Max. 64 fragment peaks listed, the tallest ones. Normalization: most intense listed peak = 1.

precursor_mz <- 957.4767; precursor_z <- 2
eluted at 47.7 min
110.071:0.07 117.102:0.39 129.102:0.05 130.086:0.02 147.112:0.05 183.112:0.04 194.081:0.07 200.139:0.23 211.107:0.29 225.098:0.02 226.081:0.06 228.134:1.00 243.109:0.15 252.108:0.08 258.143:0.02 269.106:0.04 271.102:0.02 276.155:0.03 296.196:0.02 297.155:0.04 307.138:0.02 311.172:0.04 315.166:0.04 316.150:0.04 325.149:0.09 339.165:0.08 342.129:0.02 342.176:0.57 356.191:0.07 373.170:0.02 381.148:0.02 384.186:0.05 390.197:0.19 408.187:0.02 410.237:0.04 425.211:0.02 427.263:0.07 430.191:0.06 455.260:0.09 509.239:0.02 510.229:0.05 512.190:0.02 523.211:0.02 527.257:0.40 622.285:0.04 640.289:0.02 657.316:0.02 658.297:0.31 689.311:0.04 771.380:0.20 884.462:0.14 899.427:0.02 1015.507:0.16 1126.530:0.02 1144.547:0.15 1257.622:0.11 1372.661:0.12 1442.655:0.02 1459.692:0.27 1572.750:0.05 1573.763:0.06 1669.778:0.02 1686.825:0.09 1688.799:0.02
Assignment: VQNLSDLEMLLMHNEK
Match probability: 99%
Other possibilities: nothing close
Elemental formula: C81H136N22O27S2
Calculated mass: 1912.9387 Da
Mass error: +0.1 ppm
Explained intensity: 82%
Order not shown by the fragments: V1-Q2
Peak labels:
* 147.112 = y1
* 276.155 = y2
* 390.197 = y3
* 527.257 = y4
* 658.297 = y5
* 771.380 = y6
* 884.462 = y7
* 1015.507 = y8
* 1144.547 = y9
* 1257.622 = y10
* 1372.661 = y11
* 1459.692 = y12
* 1686.825 = y14
* 228.134 = b2
* 342.176 = b3
* 455.260 = b4
* 657.316 = b6
* 129.102 = y1-H2O
* 130.086 = y1-NH3
* 258.143 = y2-H2O
* 373.170 = y3-NH3
* 510.229 = y4-NH3
* 1442.655 = y12-NH3
* 1669.778 = y14-NH3
* 899.427 = y15-NH3^2
* 211.107 = b2-NH3
* 325.149 = b3-NH3
* 640.289 = b6-NH3
* 200.139 = a2
* 427.263 = a4
* 243.109 = int. QN
* 252.108 = int. HN
* 269.106 = int. MH
* 297.155 = int. NLS-H2O
* 315.166 = int. NLS
* 316.150 = int. LSD
* 356.191 = int. QNL
* 381.148 = int. HNE
* 430.191 = int. NLSD
* 512.190 = int. MHNE
* 110.071 = immonium H

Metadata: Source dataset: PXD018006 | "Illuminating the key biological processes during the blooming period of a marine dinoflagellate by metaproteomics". Biological source: Prorocentrum donghaiense. The sample: material: cells (field phytoplankton); setting: coastal sea, dinoflagellate bloom area; extract: tryptic peptides, high-pH reversed-phase fraction. The sample was digested using trypsin. MS instrument: Q Exactive HF | fragmentation: HCD.